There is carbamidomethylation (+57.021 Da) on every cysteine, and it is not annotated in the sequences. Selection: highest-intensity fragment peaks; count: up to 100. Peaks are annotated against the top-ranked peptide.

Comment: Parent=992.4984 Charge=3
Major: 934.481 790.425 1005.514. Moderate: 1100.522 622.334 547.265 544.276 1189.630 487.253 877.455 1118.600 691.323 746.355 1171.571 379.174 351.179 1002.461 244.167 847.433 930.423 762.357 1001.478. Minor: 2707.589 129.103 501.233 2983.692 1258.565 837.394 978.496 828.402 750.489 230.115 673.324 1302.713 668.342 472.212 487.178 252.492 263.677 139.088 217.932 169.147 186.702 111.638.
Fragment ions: 244.167 [y2 +PK]; 622.334 [y6]; 790.425 [y8 +PA]; 877.455 [y9 +S]; 934.481 [y10 +G]; 1005.514 [y11 +A]; 1118.600 [y12 +L]; 1189.630 [y13 +A]; 1302.713 [y14 +L]; 930.423 [b10]; 501.233 [b11(2+) +A]; 1100.522 [b12 +V]; 1171.571 [b13 +A]; 837.394 [b19(2+)]; 129.103 [y1-18]; 230.115 [int. SAA]; 379.174 [int. PSGH]; 547.265 [int. PAPSGH]
Sequences that fit: {"KVDEGAGDSAAVASGGAQ(deam)TLALAGSPAPSGHPK": "85%", "something unlisted": "15%"}
Molecular formula: C125H203N37O47; Precursor mass error: +3.4 ppm; Cleavages seen: 13 of 32; Species: Homo sapiens; Observed mass: 2974.473 Da; Order not fixed by the main ion series: K1-A10, S14-T19, P26-A27, P28-H31, P32-K33

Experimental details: Taxon: Homo sapiens. Proteins were digested with trypsin. Fragmentation = HCD.